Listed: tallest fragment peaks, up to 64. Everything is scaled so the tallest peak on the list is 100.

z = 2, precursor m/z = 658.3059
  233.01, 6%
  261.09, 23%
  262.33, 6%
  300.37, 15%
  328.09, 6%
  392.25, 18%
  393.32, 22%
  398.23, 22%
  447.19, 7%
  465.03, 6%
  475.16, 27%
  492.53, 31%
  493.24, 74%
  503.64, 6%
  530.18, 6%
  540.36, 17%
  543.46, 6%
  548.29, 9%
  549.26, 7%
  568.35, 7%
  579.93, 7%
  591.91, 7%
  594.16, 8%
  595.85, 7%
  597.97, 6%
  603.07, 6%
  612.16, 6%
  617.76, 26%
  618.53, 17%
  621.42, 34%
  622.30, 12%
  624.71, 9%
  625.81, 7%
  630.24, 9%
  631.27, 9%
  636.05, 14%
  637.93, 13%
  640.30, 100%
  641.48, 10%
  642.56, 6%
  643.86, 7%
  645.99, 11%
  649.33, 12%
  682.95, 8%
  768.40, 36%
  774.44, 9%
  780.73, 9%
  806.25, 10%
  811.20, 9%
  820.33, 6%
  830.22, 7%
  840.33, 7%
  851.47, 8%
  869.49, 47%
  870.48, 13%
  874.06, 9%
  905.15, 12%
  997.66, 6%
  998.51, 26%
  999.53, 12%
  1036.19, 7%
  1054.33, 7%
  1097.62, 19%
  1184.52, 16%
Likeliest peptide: MSVETFEVMSR - confident
Precursor mass error: +1.9 ppm
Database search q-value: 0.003
Source protein: protein-synthesizing GTPase (Tb11.01.4830, Q382L1)
Position in protein: 39-49
Protein's organism: Trypanosoma brucei
Ion assignments: 869.49 y7, 768.40 y6, 621.42 y5, 492.53 y4, 998.51 y8, 393.32 y3, 1097.62 y9, 540.36 y9-H2O++, 1184.52 y10, 870.48 y7 isotope, 999.53 y8 isotope, 622.30 y5 isotope, 649.33 prec-H2O++, 548.29 b5, 851.47 y7-H2O, 447.19 b4

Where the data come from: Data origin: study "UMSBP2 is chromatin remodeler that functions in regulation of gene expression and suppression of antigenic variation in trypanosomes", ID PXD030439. Taxon: Trypanosoma brucei. Recorded for this sample: material: cell lysate; treatment: affinity pull-down with TbUMSBP2 bait; extract: high-salt eluate, SDS-PAGE gel band, tryptic digest. Protease used: trypsin. Fragment spectra were generated by CID and measured on LTQ Orbitrap. Low-resolution MS/MS; allow 0.5 m/z on fragment masses.